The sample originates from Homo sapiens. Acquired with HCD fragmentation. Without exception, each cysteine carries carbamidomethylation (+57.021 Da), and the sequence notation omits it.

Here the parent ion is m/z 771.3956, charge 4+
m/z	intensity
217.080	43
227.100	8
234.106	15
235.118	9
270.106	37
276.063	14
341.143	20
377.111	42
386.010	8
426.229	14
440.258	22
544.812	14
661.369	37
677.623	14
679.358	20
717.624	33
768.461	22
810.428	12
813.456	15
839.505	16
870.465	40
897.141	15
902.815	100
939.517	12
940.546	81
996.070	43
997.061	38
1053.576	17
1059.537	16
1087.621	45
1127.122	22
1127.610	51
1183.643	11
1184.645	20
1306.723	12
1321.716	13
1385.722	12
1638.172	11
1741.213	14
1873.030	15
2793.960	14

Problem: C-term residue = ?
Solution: A, that is, alanine.

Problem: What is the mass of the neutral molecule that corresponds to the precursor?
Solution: It is 3081.553 Da, since (m/z − 1.00728) × 4 gives that value.

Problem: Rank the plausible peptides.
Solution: TDCPGDALFDLLRTWPHFTATVKPRPA, probability 0.99

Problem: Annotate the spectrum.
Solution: 217.080 is b(2) | 235.118 is int. PH | 270.106 is int. PGD | 276.063 is int. DC | 341.143 is int. PGDA | 377.111 is b(3) | 440.258 is y(4) | 661.369 is y(12)++ | 768.461 is y(7) | 839.505 is y(8) | 870.465 is y(23)+++ | 902.815 is y(24)+++ | 939.517 is y(16)++ | 940.546 is y(9) | 996.070 is y(17)++ | 1053.576 is y(18)++ | 1087.621 is y(10) | 1127.122 is y(19)++ | 1183.643 is y(20)++ | 1321.716 is y(12)

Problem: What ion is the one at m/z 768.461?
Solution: The peak at m/z 768.461 is y(7): the last 7 residues (TVKPRPA), charge 1+.

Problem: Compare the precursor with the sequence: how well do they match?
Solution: m/z (calc) = 771.3946; error = +1.2 ppm.

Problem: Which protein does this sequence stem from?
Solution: N-acetylmuramoyl-L-alanine amidase (PGLYRP2, Q96PD5), residues 528 to 554.